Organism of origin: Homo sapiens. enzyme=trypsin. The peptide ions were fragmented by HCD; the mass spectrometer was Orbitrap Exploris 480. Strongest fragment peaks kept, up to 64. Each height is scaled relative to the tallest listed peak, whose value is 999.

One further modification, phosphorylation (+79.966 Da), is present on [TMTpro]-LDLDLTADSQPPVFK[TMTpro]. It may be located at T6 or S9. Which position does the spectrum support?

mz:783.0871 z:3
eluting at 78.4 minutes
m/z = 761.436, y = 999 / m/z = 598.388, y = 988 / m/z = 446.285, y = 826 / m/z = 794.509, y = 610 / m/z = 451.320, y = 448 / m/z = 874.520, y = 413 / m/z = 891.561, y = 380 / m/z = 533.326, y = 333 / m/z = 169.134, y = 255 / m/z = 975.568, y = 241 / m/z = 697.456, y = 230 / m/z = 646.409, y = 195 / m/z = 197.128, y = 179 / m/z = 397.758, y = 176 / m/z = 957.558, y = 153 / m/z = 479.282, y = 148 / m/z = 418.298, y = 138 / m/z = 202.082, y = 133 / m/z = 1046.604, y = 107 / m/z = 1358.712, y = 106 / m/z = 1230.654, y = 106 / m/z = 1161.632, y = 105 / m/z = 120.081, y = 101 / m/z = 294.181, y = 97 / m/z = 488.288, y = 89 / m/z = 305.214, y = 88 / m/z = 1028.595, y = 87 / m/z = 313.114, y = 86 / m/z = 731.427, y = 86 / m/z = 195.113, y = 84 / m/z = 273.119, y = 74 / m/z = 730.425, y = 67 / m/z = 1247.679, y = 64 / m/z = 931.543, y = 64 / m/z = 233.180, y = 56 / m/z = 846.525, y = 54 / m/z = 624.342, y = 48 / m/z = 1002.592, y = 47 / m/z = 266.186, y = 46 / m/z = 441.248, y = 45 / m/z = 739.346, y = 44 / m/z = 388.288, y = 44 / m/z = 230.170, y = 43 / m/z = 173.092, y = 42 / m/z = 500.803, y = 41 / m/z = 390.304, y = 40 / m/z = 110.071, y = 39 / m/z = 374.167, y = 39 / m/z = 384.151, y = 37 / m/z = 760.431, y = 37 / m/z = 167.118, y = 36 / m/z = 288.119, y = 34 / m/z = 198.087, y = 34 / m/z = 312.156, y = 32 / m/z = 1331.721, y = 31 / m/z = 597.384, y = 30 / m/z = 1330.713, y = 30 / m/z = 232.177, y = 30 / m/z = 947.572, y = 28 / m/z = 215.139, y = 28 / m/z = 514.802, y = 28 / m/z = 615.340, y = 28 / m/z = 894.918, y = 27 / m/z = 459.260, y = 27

Ion evidence (b6 at 975.568, b7 at 1046.604 and b8 at 1161.632) fits S9, not T6. Result: site S9, [TMTpro]-LDLDLTADS[Phospho]QPPVFK[TMTpro].

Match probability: 99%
Marked peaks: immonium F (120.08), int(PP-28) (167.12), int(PV-28) (169.13), int(TA) (173.09), int(PP) (195.11), int(PV) (197.13), int(LT) (215.14), int(TAD) (288.12), int(PPV) (294.18), tag ion (305.21), a1 (390.30), y4^2 (397.76), b1 (418.30), int(PPVF) (441.25), y5^2 (446.29), y1 (451.32), b2 (533.33), y2 (598.39), b3 (646.41), y3 (697.46), b4 (761.44), y4 (794.51), a5 (846.53), b5 (874.52), y5 (891.56), a6 (947.57), b6-18 (957.56), b6 (975.57), y6-17 (1002.59), b7-18 (1028.60), b7 (1046.60), b8 (1161.63), b9-98 (1230.65), b10-98 (1358.71)